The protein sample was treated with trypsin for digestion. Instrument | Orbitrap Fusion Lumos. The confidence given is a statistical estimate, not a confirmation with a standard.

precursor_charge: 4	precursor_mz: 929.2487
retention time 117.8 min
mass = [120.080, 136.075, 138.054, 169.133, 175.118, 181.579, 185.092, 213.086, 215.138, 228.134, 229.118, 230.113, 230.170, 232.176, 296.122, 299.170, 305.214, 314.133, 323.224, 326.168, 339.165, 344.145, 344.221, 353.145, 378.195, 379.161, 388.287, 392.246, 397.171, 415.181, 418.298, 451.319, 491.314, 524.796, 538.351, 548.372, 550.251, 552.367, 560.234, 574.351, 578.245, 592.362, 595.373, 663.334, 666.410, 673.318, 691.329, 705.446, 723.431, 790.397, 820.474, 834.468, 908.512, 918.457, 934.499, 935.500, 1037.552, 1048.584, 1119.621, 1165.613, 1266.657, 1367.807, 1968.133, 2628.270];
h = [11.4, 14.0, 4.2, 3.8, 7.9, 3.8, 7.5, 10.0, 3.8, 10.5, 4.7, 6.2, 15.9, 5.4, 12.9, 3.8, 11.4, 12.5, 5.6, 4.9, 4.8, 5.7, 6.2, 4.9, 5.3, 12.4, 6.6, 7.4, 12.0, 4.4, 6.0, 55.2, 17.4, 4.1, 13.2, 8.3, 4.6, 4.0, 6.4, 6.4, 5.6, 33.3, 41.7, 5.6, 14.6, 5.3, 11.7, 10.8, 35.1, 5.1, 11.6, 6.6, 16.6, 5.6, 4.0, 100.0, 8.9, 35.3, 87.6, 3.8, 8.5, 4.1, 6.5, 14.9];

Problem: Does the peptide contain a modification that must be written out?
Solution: Yes. Present: a TMTpro tag on the N-terminus and a TMTpro tag on K30.

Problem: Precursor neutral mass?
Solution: The m/z less the proton mass (1.00728), all multiplied by 4, is 3712.966 Da.

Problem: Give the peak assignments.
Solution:
ion	m/z
y1+	451.319
y2+	538.351
y3+	595.373
y4+	666.410
y5+	723.431
y7+	908.512
y8+	1037.552
y9+	1165.613
y10+	1266.657
b1+	392.246
b2+	491.314
b3+	592.362
b4+	705.446
b5+	820.474
b6+	935.500
b7+	1048.584
b8+	1119.621
y6-NH3+	834.468
b3-H2O+	574.351
int. PD-CO	185.092
int. PD	213.086
int. TL	215.138
int. VQ	228.134
int. LD	229.118
int. TQ	230.113
int. PDT-H2O	296.122
int. VQA	299.170
int. PDT	314.133
int. LDD	344.145
int. DDLA	415.181
int. PDTTY	578.245
int. PDTTYL	691.329
immonium Y	136.075
cleaved tag	305.214

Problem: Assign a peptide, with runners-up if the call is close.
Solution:
#1 (tmtpro)-SVTLDDLAPDTTYLVQVQALTQEGQGAGSK(tmtpro) (prob. 99%)

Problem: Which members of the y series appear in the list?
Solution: y1, y2, y3, y4, y5, y7, y8, y9 and y10.

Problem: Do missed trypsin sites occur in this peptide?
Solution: None present.